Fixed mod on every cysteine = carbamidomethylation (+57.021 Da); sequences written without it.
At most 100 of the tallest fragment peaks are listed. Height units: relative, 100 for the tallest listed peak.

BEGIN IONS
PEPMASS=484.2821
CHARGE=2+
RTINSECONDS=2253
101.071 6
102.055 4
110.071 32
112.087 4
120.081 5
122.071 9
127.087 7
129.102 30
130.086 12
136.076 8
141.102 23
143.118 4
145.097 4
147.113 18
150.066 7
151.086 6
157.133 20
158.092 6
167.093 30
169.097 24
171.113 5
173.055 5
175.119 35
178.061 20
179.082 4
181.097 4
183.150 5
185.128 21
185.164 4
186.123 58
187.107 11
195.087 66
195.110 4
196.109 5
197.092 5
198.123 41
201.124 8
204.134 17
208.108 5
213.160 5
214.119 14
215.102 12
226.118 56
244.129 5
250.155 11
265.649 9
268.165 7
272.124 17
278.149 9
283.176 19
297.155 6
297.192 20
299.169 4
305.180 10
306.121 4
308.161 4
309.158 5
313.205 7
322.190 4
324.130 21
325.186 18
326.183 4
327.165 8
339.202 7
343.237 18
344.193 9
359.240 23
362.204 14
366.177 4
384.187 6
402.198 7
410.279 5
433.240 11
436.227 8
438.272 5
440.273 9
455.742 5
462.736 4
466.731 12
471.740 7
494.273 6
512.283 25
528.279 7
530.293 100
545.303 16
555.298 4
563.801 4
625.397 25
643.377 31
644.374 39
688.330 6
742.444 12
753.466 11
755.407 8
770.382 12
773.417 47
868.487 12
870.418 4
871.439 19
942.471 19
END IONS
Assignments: 147.113 y1 +K, 204.134 y2 +G, 305.180 y3 +T, 362.204 y4 +G, 433.240 y5 +A, 530.293 y6 +P, 265.649 y6^2+, 643.377 y7 +L, 322.190 y7^2+, 742.444 y8 +V, 226.118 b3 +GS[Dehydrated]V, 325.186 b4 +V, 438.272 b5 +L, 129.102 y1-H2O, 130.086 y1-NH3, 186.123 y2-H2O, 187.107 y2-NH3, 344.193 y4-H2O, 512.283 y6-H2O, 208.108 b3-H2O, 198.123 a3, 297.192 a4, 250.155 int(S[Dehydrated]VV-H2O), 268.165 int(S[Dehydrated]VV), 327.165 int(PAGT), 339.202 int(LPAG), 384.187 int(PAGTG)
First choice: GS[Dehydrated]VVLPAGTGK
Conf.: 85%
Monoisotopic mass: 966.5498 Da | Explained intensity: 39% | Bond coverage: 8 of 10 | Taxon: Cupriavidus metallidurans | Observed mass: 966.550 Da | Order taken from the database: G1-V3

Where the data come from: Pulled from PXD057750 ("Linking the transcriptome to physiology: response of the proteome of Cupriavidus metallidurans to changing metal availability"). Taxon: Cupriavidus metallidurans CH34. Cupriavidus metallidurans CH34 and its plasmid-free derivative AE104 were challenged with a toxic metal mix or starved of metals with EDTA and compared with untreated controls. Label-free bottom-up proteomics measured the proteome changes after 3 hours (1.5 cell duplications), in soluble and membrane fractions. Sample conditions: medium: Tris-buffered mineral salt medium with sodium gluconate. The sample was digested using trypsin. Note that the data were acquired on Orbitrap Exploris 480 with HCD fragmentation.